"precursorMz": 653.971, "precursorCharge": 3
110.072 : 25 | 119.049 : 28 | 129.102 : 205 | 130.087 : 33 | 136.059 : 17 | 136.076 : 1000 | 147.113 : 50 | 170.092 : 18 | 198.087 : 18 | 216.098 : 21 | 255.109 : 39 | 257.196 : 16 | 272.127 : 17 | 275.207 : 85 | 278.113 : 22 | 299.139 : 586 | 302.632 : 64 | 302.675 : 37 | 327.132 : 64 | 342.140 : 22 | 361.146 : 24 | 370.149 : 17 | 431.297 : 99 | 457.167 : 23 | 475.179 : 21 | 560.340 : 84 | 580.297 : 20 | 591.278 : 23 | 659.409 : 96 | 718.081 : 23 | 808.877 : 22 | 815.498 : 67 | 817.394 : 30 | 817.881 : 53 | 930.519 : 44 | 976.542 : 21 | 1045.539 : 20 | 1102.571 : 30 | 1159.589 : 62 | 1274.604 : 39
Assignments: 147.113 y1 +K | 275.207 y2 +K | 431.297 y4 +GV | 560.340 y5 +E | 659.409 y6 +V | 815.498 y8 +GV | 930.519 y9 +D | 1045.539 y10 +D | 1102.571 y11 +G | 1159.589 y12 +G | 580.297 y12^2 | 1274.604 y13 +D | 817.394 y18^2 | 327.132 b2 +YY | 129.102 y1-18 | 130.087 y1-17 | 257.196 y2-18 | 808.877 y18-17^2 | 299.139 a2 | 198.087 int. GGT-18 | 216.098 int. GGT | 278.113 int. YGG | 136.076 immonium Y
Rank 1: YYGGTGSDGGDDGVVEGVKK
ID confidence: near certain
Theoretical neutral mass: 1958.8858 Da
Share of listed intensity explained: 85%
Bonds covered: 12 of 19
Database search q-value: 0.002
Source protein: Uncharacterized protein (LOC100827723, I1IQE0)
Residues: 104-123
Termini: one end was not made by the enzyme
Stretches of unproven order: G3-S7, G13-V14, G17-V18

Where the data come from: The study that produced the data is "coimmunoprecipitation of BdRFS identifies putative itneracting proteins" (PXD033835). The material is from Brachypodium distachyon. The sample: material: leaf; health: healthy; extract: co-immunoprecipitation eluate, in-gel trypsin digest. The protein sample was treated with trypsin for digestion. The peptide ions were fragmented by HCD; the mass spectrometer was Q Exactive HF.